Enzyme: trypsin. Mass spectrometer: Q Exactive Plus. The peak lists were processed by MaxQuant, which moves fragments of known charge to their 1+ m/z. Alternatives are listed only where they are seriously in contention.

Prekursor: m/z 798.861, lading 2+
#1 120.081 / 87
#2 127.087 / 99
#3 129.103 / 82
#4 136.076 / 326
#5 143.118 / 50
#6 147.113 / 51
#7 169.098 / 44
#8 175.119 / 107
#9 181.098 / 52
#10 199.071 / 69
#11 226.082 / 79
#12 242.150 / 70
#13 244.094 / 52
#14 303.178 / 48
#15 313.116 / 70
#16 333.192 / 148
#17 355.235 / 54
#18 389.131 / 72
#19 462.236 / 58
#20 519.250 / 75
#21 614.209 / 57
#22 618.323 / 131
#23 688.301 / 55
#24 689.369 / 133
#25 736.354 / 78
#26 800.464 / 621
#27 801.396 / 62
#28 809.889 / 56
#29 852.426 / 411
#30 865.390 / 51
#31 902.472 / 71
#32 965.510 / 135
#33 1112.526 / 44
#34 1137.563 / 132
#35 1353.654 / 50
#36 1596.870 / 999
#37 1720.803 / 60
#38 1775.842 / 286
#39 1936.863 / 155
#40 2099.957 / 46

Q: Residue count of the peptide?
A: Length: 13 residues.

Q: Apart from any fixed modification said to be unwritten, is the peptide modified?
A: Yes, it carries carbamidomethylation on D5.

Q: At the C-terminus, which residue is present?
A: Residue: lysine (K).

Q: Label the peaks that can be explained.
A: 147.113 is y1, 333.192 is y2, 462.236 is y3, 618.323 is y5, 689.369 is y6, 852.426 is y7, 965.510 is y8, 1137.563 is y9, 1353.654 is y11, 244.094 is b2, 129.103 is y1-H2O, 226.082 is b2-H2O, 313.116 is b3-H2O, 614.209 is b5-H2O, 389.131 is internal SED[+57.0215], 136.076 is immonium Y

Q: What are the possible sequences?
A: ENSED[+57.0215]IYAGVEWK
Confidence in the match: 0.90
Alternative assignments: nothing close

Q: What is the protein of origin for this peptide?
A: Isocitrate dehydrogenase [NADP] (icd, Q02NB5), residues 156 to 168.

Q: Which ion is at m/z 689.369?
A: mz=689.369; ion=y6; description=the last 6 residues (AGVEWK), charge 1+